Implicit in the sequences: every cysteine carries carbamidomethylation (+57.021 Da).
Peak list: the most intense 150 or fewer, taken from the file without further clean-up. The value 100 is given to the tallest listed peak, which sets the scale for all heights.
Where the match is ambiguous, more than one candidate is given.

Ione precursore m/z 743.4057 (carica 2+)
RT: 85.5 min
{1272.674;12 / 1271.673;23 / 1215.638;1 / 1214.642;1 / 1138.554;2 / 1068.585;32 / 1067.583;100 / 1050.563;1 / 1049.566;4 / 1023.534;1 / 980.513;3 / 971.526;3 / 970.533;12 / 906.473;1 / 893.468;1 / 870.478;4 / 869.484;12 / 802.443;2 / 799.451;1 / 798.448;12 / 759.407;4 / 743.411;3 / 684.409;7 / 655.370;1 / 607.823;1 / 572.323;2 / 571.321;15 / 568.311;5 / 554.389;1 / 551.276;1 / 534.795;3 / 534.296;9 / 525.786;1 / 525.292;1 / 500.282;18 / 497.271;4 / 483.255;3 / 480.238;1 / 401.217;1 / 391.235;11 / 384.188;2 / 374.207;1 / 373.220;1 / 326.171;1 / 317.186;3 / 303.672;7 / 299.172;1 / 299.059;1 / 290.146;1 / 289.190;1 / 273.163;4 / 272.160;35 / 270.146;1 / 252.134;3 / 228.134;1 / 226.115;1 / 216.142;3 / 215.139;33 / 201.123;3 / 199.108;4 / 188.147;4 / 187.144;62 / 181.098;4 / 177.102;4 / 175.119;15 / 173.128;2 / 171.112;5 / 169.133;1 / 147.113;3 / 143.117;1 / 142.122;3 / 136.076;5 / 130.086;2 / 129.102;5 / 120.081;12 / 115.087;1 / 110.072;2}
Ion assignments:
175.119	y1+ +R
290.146	y2+ +D
500.282	y4+ +PL
571.321	y5+ +A
684.409	y6+ +L
798.448	y7+ +N
869.484	y8+ +A
970.533	y9+ +T
1067.583	y10+ +P
534.296	y10++
1214.642	y11+ +F
607.823	y11++
1271.673	y12+ +G
215.139	b2+ +TI
272.160	b3+ +G
483.255	y4-NH3+
1049.566	y10-H2O+
525.292	y10-H2O++
525.786	y10-NH3++
401.217	b4-H2O+
187.144	a2+
743.411	parent++
143.117	int. IG-CO
171.112	int. IG
181.098	int. PT-H2O
199.108	int. PT
228.134	int. NL
252.134	int. PTA-H2O
270.146	int. PTA
299.172	int. ANL
326.171	int. PLD
384.188	int. PTAN
497.271	int. PTANL
568.311	int. PTANLA
120.081	Imm-F
188.147	a2+ isotope
216.142	b2+ isotope
273.163	b3+ isotope
534.795	y10++ isotope
572.323	y5+ isotope
799.451	y7+ isotope
1050.563	y10-H2O+ isotope
1068.585	y10+ isotope
1215.638	y11+ isotope
1272.674	y12+ isotope
Sequence: TIGFPTANLAPLDR
Confidence: near certain, 99%
Modifications: none | Molecular formula: C67H108N18O20 | Theoretical neutral mass: 1484.7987 Da | Precursor mass error: -1.3 ppm | Explained intensity: 85% | Bond coverage: 11 of 13 | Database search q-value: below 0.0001 | Precursor neutral mass: 1484.797 Da | Residues whose order the peaks leave open: T1-I2, P11-L12

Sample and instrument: The sample was sourced from Streptococcus mutans serotype C. Experimental condition: material: cytoplasmic membrane; medium: Terleckyj defined medium; genotype: wild type. Digestion enzyme: trypsin. The mass spectrometer was Q Exactive HF.